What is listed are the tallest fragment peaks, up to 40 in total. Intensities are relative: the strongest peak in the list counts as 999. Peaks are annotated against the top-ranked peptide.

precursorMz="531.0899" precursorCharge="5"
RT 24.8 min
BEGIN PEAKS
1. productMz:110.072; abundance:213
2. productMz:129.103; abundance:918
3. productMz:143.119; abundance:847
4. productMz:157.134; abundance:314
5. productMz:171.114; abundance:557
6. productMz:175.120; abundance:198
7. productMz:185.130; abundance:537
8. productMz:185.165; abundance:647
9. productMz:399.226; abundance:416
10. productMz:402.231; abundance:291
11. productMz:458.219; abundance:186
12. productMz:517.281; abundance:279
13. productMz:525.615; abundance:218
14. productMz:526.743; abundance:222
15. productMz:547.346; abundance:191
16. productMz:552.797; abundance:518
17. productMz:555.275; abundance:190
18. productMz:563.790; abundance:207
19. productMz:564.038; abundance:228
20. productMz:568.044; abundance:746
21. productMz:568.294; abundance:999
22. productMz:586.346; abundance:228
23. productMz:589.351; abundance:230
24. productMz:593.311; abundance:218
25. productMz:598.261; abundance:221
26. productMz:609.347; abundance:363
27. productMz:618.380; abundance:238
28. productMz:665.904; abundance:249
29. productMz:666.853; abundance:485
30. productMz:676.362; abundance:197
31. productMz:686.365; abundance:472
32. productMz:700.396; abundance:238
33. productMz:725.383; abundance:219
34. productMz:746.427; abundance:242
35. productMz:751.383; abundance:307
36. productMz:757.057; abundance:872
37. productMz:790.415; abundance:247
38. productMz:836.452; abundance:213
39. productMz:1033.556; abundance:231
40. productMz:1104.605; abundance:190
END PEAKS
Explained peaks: 175.120 is y1 +R | 547.346 is y4 +KLM | 618.380 is y5 +A | 746.427 is y6 +Q | 1033.556 is y9 +SAE | 517.281 is y9^2 | 1104.605 is y10 +A | 552.797 is y10^2 | 609.347 is y11^2 +I | 666.853 is y12^2 +D | 525.615 is y14^3 +NK | 836.452 is y15^2 +P | 686.365 is y18^3 +HFT | 757.057 is y20^3 +PD | 171.114 is b2 +VA | 143.119 is a2 | 157.134 is int. AL-CO | 185.130 is int. AL | 110.072 is imm H
Best match: VALVPDHFTPNKDIASAEQAKLMR
Match probability: 0.99
Runners-up: none found
Molecular formula: C117H191N33O35S
Intensity explained: 49%
Cleavages seen: 13 of 23
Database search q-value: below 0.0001
Precursor neutral mass: 2650.413 Da

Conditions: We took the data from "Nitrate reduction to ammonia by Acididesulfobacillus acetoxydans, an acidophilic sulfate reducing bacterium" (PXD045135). Source species: Acididesulfobacillus acetoxydans. The sample: strain: DSM 29876; material: cells; medium: anoxic basal medium with glycerol and yeast extract; time: mid-exponential phase; treatment: sulfate as electron acceptor (20 mM sulfate). Enzyme used for proteolysis: trypsin. Instrument and fragmentation method: Orbitrap Exploris 480, HCD.